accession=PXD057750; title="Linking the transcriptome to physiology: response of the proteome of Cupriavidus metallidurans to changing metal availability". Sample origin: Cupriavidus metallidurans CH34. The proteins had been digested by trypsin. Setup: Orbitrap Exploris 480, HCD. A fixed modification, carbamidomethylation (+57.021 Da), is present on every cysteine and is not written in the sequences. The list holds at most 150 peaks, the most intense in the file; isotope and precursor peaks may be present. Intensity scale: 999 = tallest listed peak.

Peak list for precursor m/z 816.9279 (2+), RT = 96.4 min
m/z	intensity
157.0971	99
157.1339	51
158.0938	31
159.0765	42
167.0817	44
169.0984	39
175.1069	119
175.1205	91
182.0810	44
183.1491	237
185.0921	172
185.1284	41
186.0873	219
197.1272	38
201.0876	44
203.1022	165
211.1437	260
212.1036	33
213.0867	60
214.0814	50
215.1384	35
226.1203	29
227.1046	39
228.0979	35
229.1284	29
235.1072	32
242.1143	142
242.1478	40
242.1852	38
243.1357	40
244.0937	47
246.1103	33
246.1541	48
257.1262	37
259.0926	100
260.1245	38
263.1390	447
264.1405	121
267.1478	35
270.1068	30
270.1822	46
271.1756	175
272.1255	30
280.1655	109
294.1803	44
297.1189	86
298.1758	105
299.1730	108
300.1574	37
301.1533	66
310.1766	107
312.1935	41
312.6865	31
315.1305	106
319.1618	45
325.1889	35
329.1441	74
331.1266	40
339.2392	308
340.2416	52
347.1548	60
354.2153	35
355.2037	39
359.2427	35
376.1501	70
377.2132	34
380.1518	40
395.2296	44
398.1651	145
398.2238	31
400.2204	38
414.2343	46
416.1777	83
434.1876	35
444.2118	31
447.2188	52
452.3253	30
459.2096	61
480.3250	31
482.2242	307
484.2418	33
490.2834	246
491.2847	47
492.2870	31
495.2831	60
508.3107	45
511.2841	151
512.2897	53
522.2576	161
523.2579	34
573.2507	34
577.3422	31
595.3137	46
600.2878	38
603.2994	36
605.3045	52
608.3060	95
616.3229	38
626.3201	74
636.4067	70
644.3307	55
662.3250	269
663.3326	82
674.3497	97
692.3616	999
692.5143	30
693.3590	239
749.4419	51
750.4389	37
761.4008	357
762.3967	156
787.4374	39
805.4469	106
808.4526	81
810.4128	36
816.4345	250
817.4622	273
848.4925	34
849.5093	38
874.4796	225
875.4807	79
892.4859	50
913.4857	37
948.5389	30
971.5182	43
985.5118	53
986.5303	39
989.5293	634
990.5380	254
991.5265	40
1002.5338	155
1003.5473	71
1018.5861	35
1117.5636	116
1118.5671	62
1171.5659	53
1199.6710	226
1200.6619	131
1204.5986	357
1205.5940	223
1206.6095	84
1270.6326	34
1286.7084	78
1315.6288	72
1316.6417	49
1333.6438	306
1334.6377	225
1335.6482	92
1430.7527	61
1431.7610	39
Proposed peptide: TTGSSPLPSIPLKGDY (confident)
Error: +0.4 ppm
Intensity explained: 39%
Termini: one end was not made by the enzyme
Explained peaks: a2 175.1069, y1 182.0810, b2-H2O 185.0921, b2 203.1022, int(TGS-H2O) 228.0979, b3-H2O 242.1143, int(TGS) 246.1103, b3 260.1245, int(SSP) 272.1255, int(SPL-H2O) 280.1655, int(SPL) 298.1758, int(KGD) 301.1533, a4 319.1618, b4-H2O 329.1441, int(PLK) 339.2392, int(PLK)+i 340.2416, b4 347.1548, int(SPLP) 395.2296, int(LKGD) 414.2343, b5-H2O 416.1777, b5 434.1876, int(IPLK) 452.3253, y4 482.2242, int(PLPSI) 508.3107, int(PLKGD) 511.2841, int(PLKGD)+i 512.2897, y5 595.3137, b7-H2O 626.3201, int(PSIPLK) 636.4067, b7 644.3307, y6-H2O 674.3497, y6 692.3616, y6+i 693.3590, y7-H2O 787.4374, y7 805.4469, y8-H2O 874.4796, y8-H2O+i 875.4807, y8 892.4859, y9-H2O 971.5182, y9 989.5293, y9+i 990.5380, y11 1199.6710, y12 1286.7084, y14 1430.7527, y14+i 1431.7610